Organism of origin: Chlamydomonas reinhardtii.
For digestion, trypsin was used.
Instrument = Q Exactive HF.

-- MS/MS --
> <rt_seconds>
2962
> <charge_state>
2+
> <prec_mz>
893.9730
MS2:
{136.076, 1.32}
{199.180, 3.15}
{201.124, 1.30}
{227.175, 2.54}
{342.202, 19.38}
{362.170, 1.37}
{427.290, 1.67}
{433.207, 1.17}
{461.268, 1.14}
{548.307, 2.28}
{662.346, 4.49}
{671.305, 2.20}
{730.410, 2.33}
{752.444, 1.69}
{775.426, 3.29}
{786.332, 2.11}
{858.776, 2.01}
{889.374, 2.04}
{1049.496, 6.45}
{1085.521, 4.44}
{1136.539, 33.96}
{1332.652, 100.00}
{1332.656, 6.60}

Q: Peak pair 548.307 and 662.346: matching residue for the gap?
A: Gap of 114.039 observed, consistent with residue mass 114.043 for asparagine (N).

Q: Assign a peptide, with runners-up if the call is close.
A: LIDIPVSNC[Carbamidomethyl]LNSNVTK
Assignment confidence: 99%

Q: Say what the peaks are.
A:
- 1136.539: y10
- 342.202: b3
- 1332.656: y12
- 1049.496: y9
- 662.346: y6
- 775.426: y7
- 199.180: a2
- 227.175: b2
- 548.307: y5
- 201.124: internal-VT
- 461.268: y4

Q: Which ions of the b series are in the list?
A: b2 and b3.

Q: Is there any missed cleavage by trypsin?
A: Count: 0.